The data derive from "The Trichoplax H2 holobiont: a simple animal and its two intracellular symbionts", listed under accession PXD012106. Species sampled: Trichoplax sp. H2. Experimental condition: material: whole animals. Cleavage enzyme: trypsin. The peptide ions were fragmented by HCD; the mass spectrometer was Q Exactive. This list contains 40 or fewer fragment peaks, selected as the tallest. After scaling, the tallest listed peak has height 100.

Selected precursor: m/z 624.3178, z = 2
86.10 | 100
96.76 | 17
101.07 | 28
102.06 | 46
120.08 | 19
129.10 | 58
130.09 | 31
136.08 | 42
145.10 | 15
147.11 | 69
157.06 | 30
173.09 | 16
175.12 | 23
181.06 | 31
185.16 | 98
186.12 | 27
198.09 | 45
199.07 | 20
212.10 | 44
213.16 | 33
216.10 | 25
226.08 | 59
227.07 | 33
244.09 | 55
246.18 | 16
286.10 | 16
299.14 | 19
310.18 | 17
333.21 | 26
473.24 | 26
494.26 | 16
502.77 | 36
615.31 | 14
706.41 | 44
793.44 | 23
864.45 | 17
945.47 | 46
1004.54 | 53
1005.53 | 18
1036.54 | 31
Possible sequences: {"QDPNSPLYSVK": "99%"}
Modified residues: none | Calculated mass: 1246.6194 Da | Explained intensity: 57% | Cleavages seen: 6 of 10 | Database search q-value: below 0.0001 | From protein: RNA helicase (TRIADDRAFT_50410, B3RZN1) | Neutral mass: 1246.621 Da
Peak annotations: 86.10 (imm(L/I)) | 101.07 (a1) | 129.10 (y1-H2O) | 130.09 (y1-NH3) | 136.08 (imm(Y)) | 147.11 (y1) | 212.10 (int(PN)) | 216.10 (a2) | 226.08 (b2-H2O) | 227.07 (b2-NH3) | 244.09 (b2) | 246.18 (y2) | 299.14 (int(PNS)) | 333.21 (y3) | 494.26 (y9-NH3^2+) | 502.77 (y9^2+) | 615.31 (precursor-H2O^2+) | 706.41 (y6) | 793.44 (y7) | 1004.54 (y9)